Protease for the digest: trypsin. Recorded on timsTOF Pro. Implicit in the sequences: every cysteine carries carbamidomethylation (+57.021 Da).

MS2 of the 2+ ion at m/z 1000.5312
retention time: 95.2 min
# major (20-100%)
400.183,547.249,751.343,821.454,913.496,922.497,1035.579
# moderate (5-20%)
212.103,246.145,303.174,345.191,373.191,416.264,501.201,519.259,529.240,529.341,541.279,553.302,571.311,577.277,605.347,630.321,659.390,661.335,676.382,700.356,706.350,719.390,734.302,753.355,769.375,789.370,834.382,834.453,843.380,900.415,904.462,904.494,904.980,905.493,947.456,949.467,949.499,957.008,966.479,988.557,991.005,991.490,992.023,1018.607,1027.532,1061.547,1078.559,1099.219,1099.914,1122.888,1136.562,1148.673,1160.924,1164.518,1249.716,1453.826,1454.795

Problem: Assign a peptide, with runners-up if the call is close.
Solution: SSPQFGFTLLTYELLQR
Confidence in the match: firm

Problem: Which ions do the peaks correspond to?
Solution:
m/z 303.174: y2
m/z 416.264: y3
m/z 529.341: y4
m/z 821.454: y6
m/z 922.497: y7
m/z 1035.579: y8
m/z 1148.673: y9
m/z 1249.716: y10
m/z 1453.826: y12
m/z 913.496: y15 2+
m/z 957.008: y16 2+
m/z 400.183: b4
m/z 547.249: b5
m/z 751.343: b7
m/z 1078.559: b10
m/z 904.494: y7-H2O
m/z 904.980: y15-NH3 2+
m/z 529.240: b5-H2O
m/z 734.302: b7-NH3
m/z 834.382: b8-H2O
m/z 947.456: b9-H2O
m/z 1061.547: b10-NH3
m/z 519.259: a5
m/z 992.023: precursor-NH3 2+
m/z 577.277: int PQFGF
Probable second peptide in the scan: VTIEGAEYWDSAASLMVR/2 at m/z 999.49, with b6 571.311, y5 605.347, y6 676.382, b7 700.356, y8 834.453, b10 1164.518